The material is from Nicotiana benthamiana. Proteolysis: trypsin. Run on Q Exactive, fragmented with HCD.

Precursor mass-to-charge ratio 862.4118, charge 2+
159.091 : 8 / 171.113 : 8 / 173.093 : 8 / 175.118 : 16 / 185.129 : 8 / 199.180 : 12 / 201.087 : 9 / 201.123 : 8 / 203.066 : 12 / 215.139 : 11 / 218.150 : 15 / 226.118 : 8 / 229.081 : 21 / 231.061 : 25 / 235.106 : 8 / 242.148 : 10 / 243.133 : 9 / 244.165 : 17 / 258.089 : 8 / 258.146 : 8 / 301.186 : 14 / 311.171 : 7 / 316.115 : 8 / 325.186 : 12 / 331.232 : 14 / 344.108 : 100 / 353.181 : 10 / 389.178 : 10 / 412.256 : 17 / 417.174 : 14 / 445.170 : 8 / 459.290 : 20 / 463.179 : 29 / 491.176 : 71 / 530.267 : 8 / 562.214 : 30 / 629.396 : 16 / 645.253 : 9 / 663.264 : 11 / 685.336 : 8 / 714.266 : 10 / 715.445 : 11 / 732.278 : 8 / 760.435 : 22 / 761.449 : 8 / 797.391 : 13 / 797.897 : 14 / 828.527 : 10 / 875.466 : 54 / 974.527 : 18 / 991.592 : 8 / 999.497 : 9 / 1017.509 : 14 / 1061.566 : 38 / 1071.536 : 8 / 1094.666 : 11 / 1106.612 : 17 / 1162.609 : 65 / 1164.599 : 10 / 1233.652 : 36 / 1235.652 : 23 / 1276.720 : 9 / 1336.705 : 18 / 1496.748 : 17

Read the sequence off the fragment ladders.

From precursor m/z 862.4118 and charge 2+, the neutral mass comes to 1722.809 Da.

The y series goes from the C-terminus, and its starting value is water plus a proton (19.018):
y2 218.150: +199.132 = perhaps A + K (order unknown)
y3 331.232: +113.082 = L/I
y4 459.290: +128.058 = Q
y6 629.396: +170.106 = perhaps A + V, or G + L/I (order unknown)
y7 760.435: +131.039 = M
y8 875.466: +115.031 = D
y9 974.527: +99.061 = V
y10 1061.566: +87.039 = S
y11 1162.609: +101.043 = T
y12 1233.652: +71.043 = A
Last y ion to MH+: 490.16 = an unread stretch

b ions, from the N-terminus, starting at a proton (1.007):
b2 229.081: +228.074 = perhaps M + P, or N + N (order unknown)
b3 344.108: +115.027 = D
b4 491.176: +147.068 = F
b5 562.214: +71.038 = A
b6 663.264: +101.050 = T

These singly charged ions give only part of the sequence: [gap 228.074]DFATSVDM[gap 170.106]QL[gap 199.132]. Any L could be I.

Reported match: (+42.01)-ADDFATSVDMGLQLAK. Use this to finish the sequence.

228.074 = (+42.01)-AD (calculated 228.075)
170.106 = GL (calculated 170.106)
199.132 = AK (calculated 199.132)
Total: 1722.813 Da calculated, 1722.809 Da from the precursor.

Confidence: 0.99
Marked peaks: 218.15 is y2 | 331.23 is y3 | 459.29 is y4 | 629.40 is y6 | 760.44 is y7 | 875.47 is y8 | 974.53 is y9 | 1061.57 is y10 | 1162.61 is y11 | 1233.65 is y12 | 229.08 is b2 | 344.11 is b3 | 491.18 is b4 | 562.21 is b5 | 663.26 is b6 | 201.12 is y2-NH3 | 645.25 is b6-H2O | 732.28 is b7-H2O | 201.09 is a2 | 316.12 is a3 | 463.18 is a4 | 171.11 is internal-GL | 173.09 is internal-AT | 185.13 is internal-LA | 203.07 is internal-DD-CO | 231.06 is internal-DD | 242.15 is internal-LQ | 412.26 is internal-GLQL